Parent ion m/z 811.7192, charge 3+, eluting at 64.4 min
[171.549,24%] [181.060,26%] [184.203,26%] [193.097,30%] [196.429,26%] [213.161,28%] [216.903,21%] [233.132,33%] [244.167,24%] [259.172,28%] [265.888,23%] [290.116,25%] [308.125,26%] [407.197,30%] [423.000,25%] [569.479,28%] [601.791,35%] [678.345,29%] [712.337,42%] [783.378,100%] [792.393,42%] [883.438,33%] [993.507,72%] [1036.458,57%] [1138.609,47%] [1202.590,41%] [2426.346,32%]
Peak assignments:
407.197 y3 +MEK
678.345 y5 +SK(prop)
792.393 y6 +N
1036.458 y8 +DE
712.337 b6
783.378 b7 +A
993.507 b9 +PL
Matches: {"FAQEHVAPLVSSMDENSK(prop)MEK": 0.40, "anything else": 0.60}

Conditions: The sample comes from Mus musculus. Sample conditions: strain: 3T3-L1; material: differentiating adipocyte cells; extract: acetyl-lysine peptide immunoaffinity enrichment. Protease for the digest: trypsin. Acquired on Q Exactive HF.